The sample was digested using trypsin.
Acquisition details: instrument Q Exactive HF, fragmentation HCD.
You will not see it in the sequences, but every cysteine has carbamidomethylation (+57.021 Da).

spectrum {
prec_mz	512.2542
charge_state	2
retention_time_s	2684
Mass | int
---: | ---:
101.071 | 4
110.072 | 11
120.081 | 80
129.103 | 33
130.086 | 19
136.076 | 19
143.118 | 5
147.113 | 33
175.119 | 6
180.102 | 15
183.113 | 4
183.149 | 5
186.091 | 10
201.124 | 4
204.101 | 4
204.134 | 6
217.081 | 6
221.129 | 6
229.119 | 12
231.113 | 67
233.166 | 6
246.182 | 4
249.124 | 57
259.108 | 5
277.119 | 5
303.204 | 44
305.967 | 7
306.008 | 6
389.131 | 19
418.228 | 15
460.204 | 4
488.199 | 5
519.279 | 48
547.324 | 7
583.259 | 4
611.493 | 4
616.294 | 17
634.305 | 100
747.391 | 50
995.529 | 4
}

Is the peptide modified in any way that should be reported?
Yes, this peptide has deamidation on N6.

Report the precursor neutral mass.
1022.494 Da, where the mass equals 2 times (m/z − 1.00728).

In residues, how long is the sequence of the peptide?
Number of residues: 9.

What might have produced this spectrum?
1. EFLDTN[Deamidated]GVK (prob. 99%)

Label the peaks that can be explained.
immonium F = 120.081, y1-H2O = 129.103, y1-NH3 = 130.086, y1 = 147.113, LD-CO internal = 201.124, DT internal = 217.081, LD internal = 229.119, y2 = 246.182, a2 = 249.124, b2-H2O = 259.108, b2 = 277.119, y3 = 303.204, DTN[Deamidated]G internal = 389.131, y4 = 418.228, y5 = 519.279, y6-H2O = 616.294, y6 = 634.305, y7 = 747.391